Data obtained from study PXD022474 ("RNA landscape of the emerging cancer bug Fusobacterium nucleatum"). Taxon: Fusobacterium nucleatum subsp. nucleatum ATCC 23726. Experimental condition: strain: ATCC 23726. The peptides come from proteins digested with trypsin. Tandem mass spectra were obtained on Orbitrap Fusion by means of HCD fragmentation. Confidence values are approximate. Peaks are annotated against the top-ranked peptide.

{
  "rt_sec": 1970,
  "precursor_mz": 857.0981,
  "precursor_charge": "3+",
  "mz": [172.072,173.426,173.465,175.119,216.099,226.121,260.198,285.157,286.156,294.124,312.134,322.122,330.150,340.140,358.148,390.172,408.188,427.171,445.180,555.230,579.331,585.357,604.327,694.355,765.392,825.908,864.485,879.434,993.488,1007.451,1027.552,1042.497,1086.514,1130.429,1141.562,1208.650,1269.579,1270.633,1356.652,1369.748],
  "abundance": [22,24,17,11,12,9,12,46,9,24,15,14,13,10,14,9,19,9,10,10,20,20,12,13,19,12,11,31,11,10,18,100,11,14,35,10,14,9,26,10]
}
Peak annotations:
* 285.157 = b3
* 172.072 = b2
* 1027.552 = y8
* 604.327 = y5
* 864.485 = y7
* 1086.514 = y19++
* 993.488 = y17++
Leading candidate: NGLLSVGDDSNKDQVYFLSQIEK
Posterior probability: 90%
Formula: C112H177N29O40
Theoretical neutral mass: 2568.2708 Da
Precursor mass error: +0.7 ppm
From protein: tRNA-specific 2-thiouridylase MnmA 1 (mnmA1, Q8R5X3)
Protein positions: 140-162
Taxon: Fusobacterium nucleatum
Order not fixed by the main ion series: N1-G2, S5-V6, G7-V15, F17-L18, S19-K23